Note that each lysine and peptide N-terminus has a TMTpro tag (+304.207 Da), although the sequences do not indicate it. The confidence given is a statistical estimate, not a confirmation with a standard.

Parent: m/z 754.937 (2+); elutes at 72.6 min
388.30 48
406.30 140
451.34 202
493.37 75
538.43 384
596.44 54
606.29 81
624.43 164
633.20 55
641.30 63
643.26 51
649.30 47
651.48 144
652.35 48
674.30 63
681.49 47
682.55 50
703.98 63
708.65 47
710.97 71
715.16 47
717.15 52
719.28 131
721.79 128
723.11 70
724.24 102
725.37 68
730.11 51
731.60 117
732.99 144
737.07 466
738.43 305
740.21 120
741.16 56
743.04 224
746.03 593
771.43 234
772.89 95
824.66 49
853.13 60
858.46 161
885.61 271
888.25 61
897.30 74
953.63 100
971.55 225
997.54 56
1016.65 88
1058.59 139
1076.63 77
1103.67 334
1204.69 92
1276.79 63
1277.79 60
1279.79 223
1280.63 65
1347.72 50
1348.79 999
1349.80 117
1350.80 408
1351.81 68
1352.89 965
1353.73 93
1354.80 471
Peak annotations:
746.03	precursor-H2O(2+)
538.43	y2
1103.67	y7
738.43	y4
885.61	y5
771.43	b4
971.55	b6
451.34	y1
624.43	b3
858.46	b5
651.48	y3
406.30	b1
1058.59	b7
953.63	b6-H2O
1016.65	y6
606.29	b3-H2O
493.37	b2
596.44	a3
652.35	y3 iso1
Ranking:
- TSMFSLSK: very strong
PTMs: only the fixed ones; Molecular formula: C55[13C]14H115N11[15N]4O19S; Calculated monoisotopic mass: 1507.8565 Da; Intensity explained: 36%; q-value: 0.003; Source protein: Ankyrin 2, isoform U (Ank2, M9MRX4); Location: 1404-1411; Taxon: Drosophila melanogaster

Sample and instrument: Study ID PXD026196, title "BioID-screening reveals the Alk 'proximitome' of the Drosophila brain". Organism: Drosophila melanogaster. Recorded for this sample: material: larval brain; extract: streptavidin pull-down of biotinylated proteins. Peptides were produced with trypsin as the protease. How were the spectra acquired? On Orbitrap Fusion Lumos, using CID. Fragment tolerance: 0.5 m/z.